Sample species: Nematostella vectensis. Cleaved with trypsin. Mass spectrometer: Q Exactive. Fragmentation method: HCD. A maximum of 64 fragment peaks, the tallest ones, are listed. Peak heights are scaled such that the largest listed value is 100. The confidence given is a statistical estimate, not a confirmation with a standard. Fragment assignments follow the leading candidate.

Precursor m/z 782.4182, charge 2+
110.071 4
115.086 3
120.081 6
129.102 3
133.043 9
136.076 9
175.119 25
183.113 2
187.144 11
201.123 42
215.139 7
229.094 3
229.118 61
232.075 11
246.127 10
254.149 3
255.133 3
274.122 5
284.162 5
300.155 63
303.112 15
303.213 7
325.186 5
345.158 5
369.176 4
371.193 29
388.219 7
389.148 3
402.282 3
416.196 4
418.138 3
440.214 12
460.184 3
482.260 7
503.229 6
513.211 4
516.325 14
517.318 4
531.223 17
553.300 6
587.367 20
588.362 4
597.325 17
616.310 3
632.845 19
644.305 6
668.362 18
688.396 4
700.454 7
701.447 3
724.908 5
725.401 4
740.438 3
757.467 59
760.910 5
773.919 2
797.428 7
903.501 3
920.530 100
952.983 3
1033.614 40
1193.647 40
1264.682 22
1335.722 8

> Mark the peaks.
[(175.12, "y1"), (303.21, "y2"), (402.28, "y3"), (516.33, "y4"), (587.37, "y5"), (757.47, "y7"), (920.53, "y8"), (1033.61, "y9"), (1193.65, "y10"), (597.33, "y10^2"), (1264.68, "y11"), (632.85, "y11^2"), (1335.72, "y12"), (668.36, "y12^2"), (724.91, "y13^2"), (229.12, "b2"), (300.16, "b3"), (371.19, "b4"), (531.22, "b5"), (644.31, "b6"), (740.44, "y7-NH3"), (903.50, "y8-NH3"), (513.21, "b5-H2O"), (201.12, "a2"), (503.23, "a5"), (616.31, "a6"), (232.08, "int(AC[+57.0215])"), (246.13, "int(C[+57.0215]I-CO)"), (274.12, "int(C[+57.0215]I)"), (303.11, "int(AAC[+57.0215])"), (345.16, "int(AC[+57.0215]I)"), (416.20, "int(LAAC[+57.0215])"), (133.04, "immonium C(cam)"), (136.08, "immonium Y")]

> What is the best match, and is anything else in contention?
DLAAC[+57.0215]IYGLANVKR - high